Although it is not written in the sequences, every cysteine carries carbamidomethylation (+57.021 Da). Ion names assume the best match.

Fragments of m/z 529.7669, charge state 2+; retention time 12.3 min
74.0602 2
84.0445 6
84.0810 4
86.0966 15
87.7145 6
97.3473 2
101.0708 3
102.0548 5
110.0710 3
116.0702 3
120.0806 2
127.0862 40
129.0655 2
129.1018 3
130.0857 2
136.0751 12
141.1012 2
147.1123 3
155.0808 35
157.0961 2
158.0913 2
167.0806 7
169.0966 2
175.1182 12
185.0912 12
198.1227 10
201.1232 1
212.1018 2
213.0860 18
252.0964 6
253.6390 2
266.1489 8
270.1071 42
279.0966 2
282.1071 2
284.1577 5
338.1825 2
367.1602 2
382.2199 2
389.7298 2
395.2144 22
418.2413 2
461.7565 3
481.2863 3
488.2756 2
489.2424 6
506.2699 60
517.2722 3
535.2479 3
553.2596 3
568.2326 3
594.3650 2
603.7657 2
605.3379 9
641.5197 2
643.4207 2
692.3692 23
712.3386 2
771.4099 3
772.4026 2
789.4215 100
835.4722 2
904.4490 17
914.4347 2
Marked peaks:
127.0862  a2
136.0751  imm. Y
141.1012  PA-CO internal
155.0808  b2
157.0961  PS-CO internal
158.0913  y1-NH3
167.0806  PS-H2O internal
169.0966  PA internal
175.1182  y1
185.0912  PS internal
213.0860  PD internal
252.0964  b3-H2O
266.1489  PSV-H2O internal
270.1071  b3
284.1577  PSV internal
338.1825  y2
367.1602  b4
395.2144  y7 2+
489.2424  y4-NH3
506.2699  y4
535.2479  b6-H2O
553.2596  b6
605.3379  y5
692.3692  y6
771.4099  y7-H2O
772.4026  y7-NH3
789.4215  y7
904.4490  y8
Assignment: GPDPSVPAYR (confidence 0.99)
PTMs: none | Molecular formula: C47H71N13O15 | Calculated mass: 1057.5193 Da | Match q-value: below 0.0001 | Protein: Thrombospondin-2 (THBS2, A0A8I3NB75) | Order not fixed by the main ion series: G1-P2, P7-A8

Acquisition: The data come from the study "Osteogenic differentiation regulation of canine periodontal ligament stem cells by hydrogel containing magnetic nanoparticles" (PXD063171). The sample is from Canis lupus lupus. Experimental condition: material: periodontal ligament stem cells. Proteolysis was carried out with trypsin. Mass spectrometer: Q Exactive.